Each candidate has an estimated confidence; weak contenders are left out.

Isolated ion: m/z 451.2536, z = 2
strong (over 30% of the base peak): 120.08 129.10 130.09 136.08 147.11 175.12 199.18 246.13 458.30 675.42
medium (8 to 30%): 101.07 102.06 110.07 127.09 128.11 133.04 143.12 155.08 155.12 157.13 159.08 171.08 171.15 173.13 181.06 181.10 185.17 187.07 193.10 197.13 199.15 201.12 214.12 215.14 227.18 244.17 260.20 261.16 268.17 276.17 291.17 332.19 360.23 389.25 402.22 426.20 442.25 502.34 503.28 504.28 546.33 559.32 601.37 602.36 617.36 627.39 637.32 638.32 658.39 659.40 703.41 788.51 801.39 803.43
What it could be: {"QSDIPTLK": "90%"}
PTMs: none
Chemical formula: C39H68N10O14
Error: +1.1 ppm
Bonds covered: 3 of 7
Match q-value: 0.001
Residues the ladder does not order: Q1-I4, P5-T6
Fragment matches: 147.11 [y1] | 260.20 [y2] | 458.30 [y4] | 129.10 [y1-H2O] | 130.09 [y1-NH3] | 426.20 [b4-H2O] | 101.07 [a1] | 442.25 [p-H2O^2+]

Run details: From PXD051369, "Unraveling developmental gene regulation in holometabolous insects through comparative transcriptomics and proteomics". Material from Bombyx mori was analysed. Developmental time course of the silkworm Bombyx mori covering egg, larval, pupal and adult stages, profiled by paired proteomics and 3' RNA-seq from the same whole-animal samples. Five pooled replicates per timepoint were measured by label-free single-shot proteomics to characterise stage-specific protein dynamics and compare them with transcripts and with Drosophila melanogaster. Cryo-milled whole animals lysed in LDS/DTT, short NuPAGE gel run, in-gel trypsin digestion, C18 StageTips; 50 cm C18 nanoLC, Orbitrap Exploris 480, positive mode, top-20 DDA; MaxQuant LFQ. Digest: trypsin. The instrument was Orbitrap Exploris 480, and the fragmentation method was HCD.